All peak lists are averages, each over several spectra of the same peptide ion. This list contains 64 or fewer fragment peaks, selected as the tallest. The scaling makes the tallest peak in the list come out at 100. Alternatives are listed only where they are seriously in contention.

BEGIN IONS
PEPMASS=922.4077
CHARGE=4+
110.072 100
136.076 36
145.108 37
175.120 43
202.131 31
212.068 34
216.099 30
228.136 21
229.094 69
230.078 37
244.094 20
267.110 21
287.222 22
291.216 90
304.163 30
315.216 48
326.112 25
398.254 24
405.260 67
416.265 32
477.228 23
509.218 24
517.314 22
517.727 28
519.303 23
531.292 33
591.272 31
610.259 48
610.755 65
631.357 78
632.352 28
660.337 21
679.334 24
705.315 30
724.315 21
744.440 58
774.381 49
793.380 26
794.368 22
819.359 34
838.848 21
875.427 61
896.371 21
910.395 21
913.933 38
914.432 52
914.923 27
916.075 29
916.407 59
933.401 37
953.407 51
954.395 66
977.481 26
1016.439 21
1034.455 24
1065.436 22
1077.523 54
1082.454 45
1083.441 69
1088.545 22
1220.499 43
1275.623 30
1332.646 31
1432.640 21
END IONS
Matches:
1. (+144.10)-SMNNNNNTFGNNNVNNSSSGEGPTTTTNEQVER (0.90)
PTMs: an iTRAQ 4-plex tag on the N-terminus
Monoisotopic mass: 3685.6017 Da
Share of listed intensity explained: 26%
Backbone bonds with an ion: 15 of 32
Order not shown by the fragments: S1-N3, F9-E21, P23-T24, Q30-V31
Fragment annotation: y1 = 175.120, y2 = 304.163, y4 = 531.292, y5 = 660.337, y6 = 774.381, y7 = 875.427, y9 = 1077.523, y11 = 1275.623, y12 = 1332.646, b3 = 477.228, b4 = 591.272, b5 = 705.315, b6 = 819.359, b7 = 933.401, b8 = 1034.455, y15-H2O²⁺ = 794.368, b8-H2O = 1016.439, int(GEG) = 244.094, cleaved tag = 145.108

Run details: The biological source of the sample is Plasmodium falciparum. Ion dissociation was performed by HCD.